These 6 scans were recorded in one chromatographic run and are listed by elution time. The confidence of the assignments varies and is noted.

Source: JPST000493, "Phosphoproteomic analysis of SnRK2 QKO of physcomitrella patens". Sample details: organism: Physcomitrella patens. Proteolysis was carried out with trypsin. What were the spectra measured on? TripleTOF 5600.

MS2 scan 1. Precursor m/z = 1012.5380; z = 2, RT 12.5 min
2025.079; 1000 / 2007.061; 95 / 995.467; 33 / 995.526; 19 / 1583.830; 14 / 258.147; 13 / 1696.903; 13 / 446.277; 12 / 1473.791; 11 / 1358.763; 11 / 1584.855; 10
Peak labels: y_2-H2O = 258.147
Best hit: QVTLGFVDLLRDDYIEK
How sure: 60%
Not ruled out: none in contention

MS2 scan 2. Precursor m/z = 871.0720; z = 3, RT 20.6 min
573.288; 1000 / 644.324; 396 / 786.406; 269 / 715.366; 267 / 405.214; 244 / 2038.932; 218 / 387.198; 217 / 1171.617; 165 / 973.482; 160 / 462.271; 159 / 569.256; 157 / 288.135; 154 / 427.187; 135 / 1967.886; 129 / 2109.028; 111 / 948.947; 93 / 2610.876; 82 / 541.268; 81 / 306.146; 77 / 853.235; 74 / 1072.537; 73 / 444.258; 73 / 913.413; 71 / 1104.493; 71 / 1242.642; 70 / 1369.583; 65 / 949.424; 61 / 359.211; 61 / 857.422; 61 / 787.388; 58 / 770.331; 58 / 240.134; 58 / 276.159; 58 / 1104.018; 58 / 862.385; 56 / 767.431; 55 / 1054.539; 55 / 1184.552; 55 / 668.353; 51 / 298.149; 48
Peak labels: y_5 = 573.288; y_6 = 644.324; y_8 = 786.406; y_7 = 715.366; b_4 = 405.214; b_25 = 2038.932; b_4-H2O = 387.198; b_14 = 1171.617; b_12 = 973.482; b_3-H2O = 288.135; int(PAEE) = 427.187; b_24 = 1967.886; b_27-H3PO4 = 2109.028; b_3 = 306.146; b_13 = 1072.537; b_15 = 1242.642; y_15 = 1369.583; y_9 = 857.422; y_17++ = 770.331; int(AAP) = 240.134; y_2 = 276.159; y_26++ = 1104.018; b_13-H2O = 1054.539; y_14-H3PO4 = 1184.552
Best hit: FASVPSGGGGGVVVASGGGS(+79.97)SAAAAPAEEK
How sure: 50%
Not ruled out: FASVPSGGGGGVVVASGGGSS(+79.97)AAAAPAEEK [35%]

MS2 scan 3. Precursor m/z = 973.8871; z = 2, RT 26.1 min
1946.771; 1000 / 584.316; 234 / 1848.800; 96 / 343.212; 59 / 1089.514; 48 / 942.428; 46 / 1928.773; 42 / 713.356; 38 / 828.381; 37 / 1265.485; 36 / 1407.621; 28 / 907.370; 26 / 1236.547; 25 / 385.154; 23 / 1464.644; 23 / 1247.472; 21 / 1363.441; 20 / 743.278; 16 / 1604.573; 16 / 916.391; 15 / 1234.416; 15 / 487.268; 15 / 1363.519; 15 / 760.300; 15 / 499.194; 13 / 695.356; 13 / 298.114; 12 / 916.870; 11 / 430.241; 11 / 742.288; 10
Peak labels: parent = 1946.771; y_6 = 584.316; y_3 = 343.212; y_10 = 1089.514; y_9 = 942.428; y_7 = 713.356; y_8 = 828.381; b_14-H3PO4 = 1265.485; y_13 = 1407.621; b_11-H3PO4 = 907.370; y_11 = 1236.547; b_6-H3PO4 = 385.154; y_14 = 1464.644; b_14 = 1363.441; b_17 = 1604.573; b_13 = 1234.416; y_5 = 487.268; b_10-H3PO4 = 760.300; b_8-H3PO4 = 499.194; y_7-H2O = 695.356; b_5-H3PO4 = 298.114; y_18++ = 916.870; y_4 = 430.241
Best hit: GGS(+79.97)GGSGGNFFNDEPGSPAR
How sure: 70%
Not ruled out: GGSGGS(+79.97)GGNFFNDEPGSPAR [30%]

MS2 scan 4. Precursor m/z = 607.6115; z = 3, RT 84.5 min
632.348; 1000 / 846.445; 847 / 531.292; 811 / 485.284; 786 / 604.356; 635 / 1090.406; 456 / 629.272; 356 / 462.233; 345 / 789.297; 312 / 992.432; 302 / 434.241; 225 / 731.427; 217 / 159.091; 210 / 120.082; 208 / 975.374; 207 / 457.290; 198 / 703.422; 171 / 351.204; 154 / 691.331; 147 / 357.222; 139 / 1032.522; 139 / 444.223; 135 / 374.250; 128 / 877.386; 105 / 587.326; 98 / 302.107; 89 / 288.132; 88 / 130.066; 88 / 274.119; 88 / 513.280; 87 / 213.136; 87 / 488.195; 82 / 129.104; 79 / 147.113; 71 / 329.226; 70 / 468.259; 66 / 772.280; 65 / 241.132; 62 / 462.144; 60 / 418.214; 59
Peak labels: b_5 = 632.348; b_7 = 846.445; y_5-H3PO4 = 531.292; b_4 = 485.284; a_5 = 604.356; y_8 = 1090.406; y_5 = 629.272; y_6 = 789.297; y_8-H3PO4 = 992.432; y_4-H3PO4 = 434.241; b_6 = 731.427; imm W = 159.091; imm F = 120.082; y_7 = 975.374; a_4 = 457.290; a_6 = 703.422; y_3 = 351.204; y_6-H3PO4 = 691.331; b_3 = 357.222; b_8 = 1032.522; y_7-H3PO4 = 877.386; y_7++ = 488.195; y_1-H2O = 129.104; y_1 = 147.113; a_3 = 329.226; b_4-NH3 = 468.259; y_6-NH3 = 772.280; b_2-NH3 = 241.132; int(DWC(+57.02)) = 462.144
Best hit: RTVQFVDWC(+57.02)PT(+79.97)GFK
How sure: 50%
Not ruled out: RSIQFVDWC(+57.02)PT(+79.97)GFK [45%]

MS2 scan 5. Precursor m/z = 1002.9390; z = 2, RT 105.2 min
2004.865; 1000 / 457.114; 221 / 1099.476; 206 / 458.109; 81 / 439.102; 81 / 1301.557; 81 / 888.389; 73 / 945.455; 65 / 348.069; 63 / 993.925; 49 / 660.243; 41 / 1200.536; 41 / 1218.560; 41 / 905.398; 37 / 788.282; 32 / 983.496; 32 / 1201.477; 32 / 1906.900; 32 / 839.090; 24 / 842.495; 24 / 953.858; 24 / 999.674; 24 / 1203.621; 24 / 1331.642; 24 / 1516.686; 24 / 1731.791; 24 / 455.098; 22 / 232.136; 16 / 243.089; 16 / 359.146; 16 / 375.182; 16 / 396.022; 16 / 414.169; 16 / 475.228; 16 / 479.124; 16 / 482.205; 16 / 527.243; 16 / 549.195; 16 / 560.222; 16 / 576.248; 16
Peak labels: parent = 2004.865; y_11 = 1099.476; y_13 = 1301.557; b_9-H2O = 888.389; parent-H2O++ = 993.925; y_6 = 660.243; y_12 = 1200.536; y_8 = 788.282; y_15-H3PO4 = 1331.642; y_16 = 1516.686; y_2 = 232.136; y_5-H3PO4 = 475.228; b_5 = 576.248
Best hit: LC(+57.02)TNSGATTPTLGASSSS(+79.97)GR
How sure: 35%
Not ruled out: LC(+57.02)TNSGATTPTLGASSS(+79.97)SGR [25%]; LC(+57.02)TNSGATTPTLGASS(+79.97)SSGR [20%]; LC(+57.02)TNSGATTPTLGAS(+79.97)SSSGR [5%]

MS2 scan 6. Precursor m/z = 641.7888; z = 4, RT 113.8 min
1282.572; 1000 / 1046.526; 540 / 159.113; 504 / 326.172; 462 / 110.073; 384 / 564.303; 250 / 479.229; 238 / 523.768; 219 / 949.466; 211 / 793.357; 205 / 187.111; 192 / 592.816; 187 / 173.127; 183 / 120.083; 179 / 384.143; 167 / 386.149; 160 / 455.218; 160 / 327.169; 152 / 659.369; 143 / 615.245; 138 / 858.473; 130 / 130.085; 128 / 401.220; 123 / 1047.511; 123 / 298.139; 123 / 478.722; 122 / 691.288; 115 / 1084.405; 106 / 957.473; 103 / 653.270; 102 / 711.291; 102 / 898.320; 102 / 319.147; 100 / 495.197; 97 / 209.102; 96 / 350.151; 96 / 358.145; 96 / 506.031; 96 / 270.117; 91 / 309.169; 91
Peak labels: parent++ = 1282.572; y_10 = 1046.526; a_2 = 159.113; imm H = 110.073; y_10++ = 523.768; y_9 = 949.466; y_21+++ = 793.357; b_2 = 187.111; imm F = 120.083; y_1-NH3 = 130.085; b_3-H2O = 298.139; b_12++ = 691.288; b_9 = 1084.405
Best hit: SVEMHHESM(+15.99)PEAHPGDNVGFNVK
How sure: 30%
Not ruled out: SVEM(+15.99)HHESMPEAHPGDNVGFNVK [25%]